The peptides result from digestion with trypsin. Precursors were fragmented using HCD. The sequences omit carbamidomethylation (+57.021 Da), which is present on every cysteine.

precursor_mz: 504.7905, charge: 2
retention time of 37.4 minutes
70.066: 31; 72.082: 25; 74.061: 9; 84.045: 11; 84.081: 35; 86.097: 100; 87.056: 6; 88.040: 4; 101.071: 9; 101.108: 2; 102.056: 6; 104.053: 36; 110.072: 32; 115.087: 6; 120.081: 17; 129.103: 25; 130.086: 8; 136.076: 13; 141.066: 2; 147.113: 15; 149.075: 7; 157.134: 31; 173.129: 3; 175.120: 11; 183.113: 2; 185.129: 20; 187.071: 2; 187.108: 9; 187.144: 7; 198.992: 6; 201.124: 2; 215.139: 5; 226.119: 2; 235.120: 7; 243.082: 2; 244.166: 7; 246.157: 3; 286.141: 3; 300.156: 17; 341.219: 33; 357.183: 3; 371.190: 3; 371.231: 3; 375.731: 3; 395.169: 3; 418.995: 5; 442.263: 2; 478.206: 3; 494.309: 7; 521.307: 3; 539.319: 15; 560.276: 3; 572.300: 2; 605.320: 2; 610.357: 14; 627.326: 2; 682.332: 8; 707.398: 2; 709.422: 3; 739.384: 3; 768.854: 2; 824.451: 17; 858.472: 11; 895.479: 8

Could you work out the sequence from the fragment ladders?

The precursor ion (m/z 504.7905, charge 2+) has a neutral mass of 1007.566 Da.

y series (read from the C-terminus; start 19.018, water plus a proton):
y1 147.113: +128.095 = K
y2 244.166: +97.053 = P
y3 341.219: +97.053 = P
y4 442.263: +101.044 = T
y5 539.319: +97.056 = P
y6 610.357: +71.038 = A
y7 709.422: +99.065 = V
y8 824.451: +115.029 = D
From the final y ion to the whole peptide (MH+): 184.12 = perhaps A + L/I (order unknown)

b ladder (N-terminus first), start = proton (1.007):
b2 185.129: +184.122 = perhaps A + L/I (order unknown)
b3 300.156: +115.027 = D

That gives [184.122]DVAPTPPK; these steps do not settle the rest.

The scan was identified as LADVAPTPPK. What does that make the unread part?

184.122 Da is LA, whose residues add up to 184.121.
Total: 1007.565 Da calculated, 1007.566 Da from the precursor.

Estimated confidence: 0.99
Matched peaks: imm. L/I at 86.10 | imm. K-NH3 at 84.08 | y3 at 341.22 | imm. P at 70.07 | a2 at 157.13 | y1-H2O at 129.10 | imm. V at 72.08 | b2 at 185.13 | y8 at 824.45 | b3 at 300.16 | y1 at 147.11 | y5 at 539.32 | y6 at 610.36 | imm. T at 74.06 | y1-NH3 at 130.09 | y2 at 244.17 | imm. D at 88.04 | int ADV at 286.14 | y7 at 709.42 | y5-H2O at 521.31 | y4 at 442.26 | int AD at 187.07 | imm. K at 101.11